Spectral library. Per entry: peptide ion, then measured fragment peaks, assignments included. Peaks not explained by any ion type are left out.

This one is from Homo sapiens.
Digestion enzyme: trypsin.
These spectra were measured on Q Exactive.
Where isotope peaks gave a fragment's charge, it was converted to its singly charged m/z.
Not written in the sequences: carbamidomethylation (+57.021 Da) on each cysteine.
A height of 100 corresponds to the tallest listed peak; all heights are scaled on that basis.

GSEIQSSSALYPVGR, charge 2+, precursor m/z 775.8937
[101.072,23.30] [Q immonium]
[102.056,24.57] [E immonium]
[127.050,26.03] [b2-H2O]
[136.076,42.70] [Y immonium]
[145.061,10.03] [b2]
[158.093,9.85] [y1-NH3]
[175.120,100.00] [y1]
[232.141,14.34] [y2]
[256.094,40.33] [b3-H2O]
[274.104,30.10] [b3]
[359.195,9.37] [a4]
[387.187,8.68] [b4]
[428.262,81.35] [y4]
[591.328,29.20] [y5]
[704.414,14.86] [y6]
[862.471,37.57] [y8]
[949.508,23.12] [y9]
[1036.546,24.79] [y10]
[1164.602,17.10] [y11]
Reliability: very strong, 99%